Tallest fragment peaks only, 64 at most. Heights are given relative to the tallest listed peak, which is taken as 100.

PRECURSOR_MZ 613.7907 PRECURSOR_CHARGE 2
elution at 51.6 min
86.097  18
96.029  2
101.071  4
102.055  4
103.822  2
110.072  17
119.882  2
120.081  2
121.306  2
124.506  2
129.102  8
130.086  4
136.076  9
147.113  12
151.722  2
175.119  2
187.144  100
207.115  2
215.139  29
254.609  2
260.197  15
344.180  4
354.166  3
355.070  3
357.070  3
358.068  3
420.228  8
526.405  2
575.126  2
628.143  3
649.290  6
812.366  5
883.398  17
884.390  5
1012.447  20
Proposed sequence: TLEAYNDC[Carbamidomethyl]IK 99%
Elemental formula: C52H83N13O19S | Mass error: +1.6 ppm | Explained intensity: 80% | Backbone bonds with an ion: 7 of 9 | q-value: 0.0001 | Observed mass: 1225.567 Da | Residues the ladder does not order: T1-L2, N6-D7
Fragment annotation: 187.144 a2 | 215.139 b2 | 1012.447 y8 | 86.097 immonium L/I | 883.398 y7 | 260.197 y2 | 147.113 y1 | 136.076 immonium Y | 420.228 y3 | 129.102 y1-H2O | 649.290 y5 | 812.366 y6 | 130.086 y1-NH3 | 102.055 immonium E | 344.180 b3

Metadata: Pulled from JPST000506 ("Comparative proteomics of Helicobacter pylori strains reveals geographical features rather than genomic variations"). The sample: organism: Helicobacter pylori. Proteins were subjected to digestion with trypsin.